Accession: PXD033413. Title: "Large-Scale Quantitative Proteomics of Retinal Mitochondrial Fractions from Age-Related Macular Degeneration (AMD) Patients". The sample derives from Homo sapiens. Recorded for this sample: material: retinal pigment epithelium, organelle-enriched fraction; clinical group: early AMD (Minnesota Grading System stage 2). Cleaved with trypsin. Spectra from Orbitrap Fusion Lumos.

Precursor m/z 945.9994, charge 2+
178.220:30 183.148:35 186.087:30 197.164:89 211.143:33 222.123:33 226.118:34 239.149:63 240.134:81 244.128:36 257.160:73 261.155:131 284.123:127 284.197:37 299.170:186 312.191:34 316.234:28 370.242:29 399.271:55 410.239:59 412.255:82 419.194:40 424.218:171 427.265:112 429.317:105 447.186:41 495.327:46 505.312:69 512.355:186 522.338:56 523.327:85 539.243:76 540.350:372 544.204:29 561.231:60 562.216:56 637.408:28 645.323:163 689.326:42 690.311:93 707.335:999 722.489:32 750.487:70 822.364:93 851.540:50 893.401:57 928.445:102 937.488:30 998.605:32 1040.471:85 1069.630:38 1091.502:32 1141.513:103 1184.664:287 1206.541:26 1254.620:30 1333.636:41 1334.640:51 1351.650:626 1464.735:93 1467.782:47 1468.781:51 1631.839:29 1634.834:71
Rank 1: KQGLLPLTFADPADYNK, near certain
Mods: none; Chemical formula: C87H135N21O26; Calculated monoisotopic mass: 1889.9887 Da; Matched intensity: 87%; Bonds covered: 12 of 16; Protein: Aconitate hydratase, mitochondrial (ACO2, Q99798); Position in protein: 701-717; Protein's organism: Homo sapiens; Observed mass: 1889.984 Da; Stretches of unproven order: K1-Q2, G3-L4, P12-A13, N16-K17
Assignments:
183.148,LP-CO internal
186.087,QG internal
211.143,LP internal
239.149,b2-H2O
240.134,b2-NH3
244.128,y2-NH3
257.160,b2
261.155,y2
284.123,ADP internal
284.197,GLL internal
299.170,QGL internal
312.191,PLT internal
399.271,a4
410.239,b4-NH3
412.255,QGLL internal
424.218,y3
427.265,b4
447.186,PADY internal
512.355,a5
522.338,b5-H2O
523.327,b5-NH3
539.243,y4
540.350,b5
561.231,PADYN internal
637.408,b6
645.323,PLTFAD internal
689.326,y6-H2O
690.311,y6-NH3
707.335,y6
722.489,a7
750.487,b7
822.364,y7
851.540,b8
893.401,y8
937.488,parent-NH3(2+)
998.605,b9
1040.471,y9
1069.630,b10
1141.513,y10
1184.664,b11
1333.636,y12-H2O
1334.640,y12-NH3
1351.650,y12
1464.735,y13
1467.782,b14
1468.781,b14 13C
1634.834,y15